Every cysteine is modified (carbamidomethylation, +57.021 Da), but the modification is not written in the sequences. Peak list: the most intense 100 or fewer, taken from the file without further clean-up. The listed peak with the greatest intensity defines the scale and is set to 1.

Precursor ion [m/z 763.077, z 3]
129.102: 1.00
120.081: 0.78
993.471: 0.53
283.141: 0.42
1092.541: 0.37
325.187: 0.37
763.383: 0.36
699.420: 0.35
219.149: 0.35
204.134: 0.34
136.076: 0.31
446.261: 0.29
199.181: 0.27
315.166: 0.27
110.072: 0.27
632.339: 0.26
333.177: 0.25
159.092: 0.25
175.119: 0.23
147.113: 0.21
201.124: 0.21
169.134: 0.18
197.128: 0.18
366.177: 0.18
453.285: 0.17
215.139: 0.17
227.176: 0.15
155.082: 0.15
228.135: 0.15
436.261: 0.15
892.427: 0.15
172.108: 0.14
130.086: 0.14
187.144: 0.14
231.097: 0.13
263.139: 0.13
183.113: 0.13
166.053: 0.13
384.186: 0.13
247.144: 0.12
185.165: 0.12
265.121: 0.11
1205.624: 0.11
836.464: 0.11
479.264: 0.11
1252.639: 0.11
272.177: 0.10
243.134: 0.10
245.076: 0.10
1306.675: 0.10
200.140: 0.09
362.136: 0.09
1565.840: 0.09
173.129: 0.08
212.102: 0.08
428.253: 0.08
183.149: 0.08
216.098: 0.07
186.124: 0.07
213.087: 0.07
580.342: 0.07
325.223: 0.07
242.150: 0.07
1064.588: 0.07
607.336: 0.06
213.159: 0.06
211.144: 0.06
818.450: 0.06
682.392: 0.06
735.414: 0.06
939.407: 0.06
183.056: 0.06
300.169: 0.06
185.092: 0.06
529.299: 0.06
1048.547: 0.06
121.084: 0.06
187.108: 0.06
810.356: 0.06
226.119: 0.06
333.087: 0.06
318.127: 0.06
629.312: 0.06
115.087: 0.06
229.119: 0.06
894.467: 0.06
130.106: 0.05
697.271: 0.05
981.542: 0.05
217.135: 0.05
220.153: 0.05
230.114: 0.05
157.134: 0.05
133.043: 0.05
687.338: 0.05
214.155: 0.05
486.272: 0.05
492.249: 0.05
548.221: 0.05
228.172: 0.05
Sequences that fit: {"FVKPVQPGQTLVTEMWLEGK": "99%"}
Modifications: none
Chemical formula: C106H167N25O29S
Bond coverage: 12 of 19
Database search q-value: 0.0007
Measured neutral mass: 2286.209 Da
Peak assignments:
120.081 → immonium F
121.084 → immonium F isotope
129.102 → y1-H2O
130.086 → y1-NH3
130.106 → y1-H2O isotope
147.113 → y1
159.092 → immonium W
186.124 → y2-H2O
187.108 → y2-NH3
204.134 → y2
219.149 → a2
220.153 → a2 isotope
228.135 → b4-NH3++
247.144 → b2
283.141 → int QPG
315.166 → y3-H2O
325.187 → int PVQ
325.223 → int VKP
333.177 → y3
362.136 → int TEM
384.186 → int PGQT
428.253 → y4-H2O
446.261 → y4
453.285 → int KPVQ
479.264 → int PVQPG
548.221 → int TEMW
632.339 → y5
682.392 → b6-NH3
699.420 → b6
836.464 → b8-NH3
892.427 → y7
993.471 → y8
1064.588 → b10-H2O
1092.541 → y9
1205.624 → y10
1306.675 → y11

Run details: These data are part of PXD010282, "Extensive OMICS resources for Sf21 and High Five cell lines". The study's record names Spodoptera frugiperda and Trichoplusia ni. Digestion protease: trypsin. Note that fragments of known charge are reported as if singly charged.